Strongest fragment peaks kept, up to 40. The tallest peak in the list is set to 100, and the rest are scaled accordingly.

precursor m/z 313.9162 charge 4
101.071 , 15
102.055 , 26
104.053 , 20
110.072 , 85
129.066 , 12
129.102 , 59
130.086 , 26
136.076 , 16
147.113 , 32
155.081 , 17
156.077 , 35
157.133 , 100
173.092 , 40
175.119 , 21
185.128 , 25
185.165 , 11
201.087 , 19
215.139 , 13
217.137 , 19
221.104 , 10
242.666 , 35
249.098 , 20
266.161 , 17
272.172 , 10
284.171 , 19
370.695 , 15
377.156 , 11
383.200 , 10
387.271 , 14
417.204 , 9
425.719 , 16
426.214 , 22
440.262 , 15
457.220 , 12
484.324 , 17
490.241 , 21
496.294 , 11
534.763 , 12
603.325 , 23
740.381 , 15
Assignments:
147.113  y1 +K
284.171  y2 +H
440.262  y4 +GV
603.325  y5 +Y
740.381  y6 +H
370.695  y6^2
534.763  y9^2 +AEQ
185.128  b2 +AL
129.102  y1-18
130.086  y1-17
266.161  y2-18
426.214  y7-17^2
490.241  y8-18^2
157.133  a2
173.092  internal AE-28
201.087  internal AE
457.220  internal HYGV
101.071  immonium Q
102.055  immonium E
110.072  immonium H
136.076  immonium Y
Candidates:
1. ALAEQHYGVHK | 99%
Elemental formula: C56H85N17O16; Theoretical neutral mass: 1251.6360 Da; Error: -0.3 ppm; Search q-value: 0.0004; Precursor neutral mass: 1251.636 Da

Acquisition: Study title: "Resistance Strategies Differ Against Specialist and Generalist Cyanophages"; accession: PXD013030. Recorded for this sample: organism: Synechococcus; treatment: cyanophage infection. Proteolysis: trypsin. Instrument = Q Exactive; fragmentation = HCD.